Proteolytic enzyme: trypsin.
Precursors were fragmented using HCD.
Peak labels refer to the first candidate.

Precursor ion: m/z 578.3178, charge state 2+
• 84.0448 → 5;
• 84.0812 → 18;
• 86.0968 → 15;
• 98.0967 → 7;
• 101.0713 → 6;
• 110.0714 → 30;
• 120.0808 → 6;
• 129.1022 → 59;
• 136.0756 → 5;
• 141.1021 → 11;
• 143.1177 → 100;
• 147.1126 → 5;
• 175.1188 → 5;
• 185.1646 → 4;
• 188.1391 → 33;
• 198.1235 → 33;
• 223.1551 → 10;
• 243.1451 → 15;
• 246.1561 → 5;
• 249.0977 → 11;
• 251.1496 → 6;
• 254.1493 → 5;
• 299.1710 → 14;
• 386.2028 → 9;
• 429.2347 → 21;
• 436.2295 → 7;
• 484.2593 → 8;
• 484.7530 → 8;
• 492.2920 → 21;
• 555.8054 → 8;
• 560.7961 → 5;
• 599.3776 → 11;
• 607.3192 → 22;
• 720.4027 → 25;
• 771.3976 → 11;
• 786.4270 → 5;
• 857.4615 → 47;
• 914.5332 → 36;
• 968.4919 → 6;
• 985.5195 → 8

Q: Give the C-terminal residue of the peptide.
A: A (alanine).

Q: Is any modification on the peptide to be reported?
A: Yes. To be listed: carbamidomethylation on the N-terminus.

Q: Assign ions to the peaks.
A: 143.1177 is a1; 857.4615 is y7; 110.0714 is immonium H; 720.4027 is y6; 607.3192 is y5; 492.2920 is y4; 429.2347 is y7 2+; 86.0968 is immonium L/I; 299.1710 is b2; 223.1551 is int HI-CO; 985.5195 is y8; 484.2593 is y8-H2O 2+; 484.7530 is y8-NH3 2+; 436.2295 is b3; 101.0713 is immonium Q; 968.4919 is y8-NH3; 120.0808 is immonium F; 251.1496 is int HI; 84.0448 is immonium Q-NH3; 246.1561 is y2

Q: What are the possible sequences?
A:
#1 (+57.02)-LQHIDFVRA (confidence 85%)

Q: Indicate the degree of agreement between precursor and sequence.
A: Using the theoretical m/z of 578.3171, one obtains an error of +1.2 ppm.